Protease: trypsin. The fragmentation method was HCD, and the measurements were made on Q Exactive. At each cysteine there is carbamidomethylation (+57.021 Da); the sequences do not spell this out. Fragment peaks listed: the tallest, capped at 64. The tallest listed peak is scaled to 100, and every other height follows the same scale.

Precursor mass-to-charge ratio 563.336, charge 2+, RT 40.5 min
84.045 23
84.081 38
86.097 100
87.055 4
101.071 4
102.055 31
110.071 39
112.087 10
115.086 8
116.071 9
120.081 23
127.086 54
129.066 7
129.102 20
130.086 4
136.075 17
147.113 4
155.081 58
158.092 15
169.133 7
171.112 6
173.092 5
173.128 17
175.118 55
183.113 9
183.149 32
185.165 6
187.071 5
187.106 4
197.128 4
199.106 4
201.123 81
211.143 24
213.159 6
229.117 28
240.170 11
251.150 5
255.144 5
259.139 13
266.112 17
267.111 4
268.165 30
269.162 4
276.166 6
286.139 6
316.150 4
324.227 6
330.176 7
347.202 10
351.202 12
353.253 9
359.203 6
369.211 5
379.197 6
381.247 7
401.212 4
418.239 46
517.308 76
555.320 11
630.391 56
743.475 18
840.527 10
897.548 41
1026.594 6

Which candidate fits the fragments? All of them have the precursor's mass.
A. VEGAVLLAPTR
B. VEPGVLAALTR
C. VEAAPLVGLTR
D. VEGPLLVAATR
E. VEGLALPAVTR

VEGPLLVAATR, labeled D.

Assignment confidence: firm, 99%
Annotated peaks: immonium E-H2O at 84.05; immonium L/I at 86.10; immonium E at 102.06; immonium R-NH3 at 112.09; int(GP-CO) at 127.09; int(GP) at 155.08; y1-NH3 at 158.09; int(VA) at 171.11; int(AT) at 173.09; y1 at 175.12; int(PL-CO) at 183.15; int(LV-CO) at 185.17; int(EG) at 187.07; a2 at 201.12; int(PL) at 211.14; int(LV) at 213.16; b2 at 229.12; y2-NH3 at 259.14; int(GPL) at 268.17; y2 at 276.17; b3 at 286.14; int(PLL) at 324.23; y3-NH3 at 330.18; y3 at 347.20; int(GPLL) at 381.25; y4-NH3 at 401.21; y4 at 418.24; y5 at 517.31; y6 at 630.39; y7 at 743.48; y8 at 840.53; y9 at 897.55; y10 at 1026.59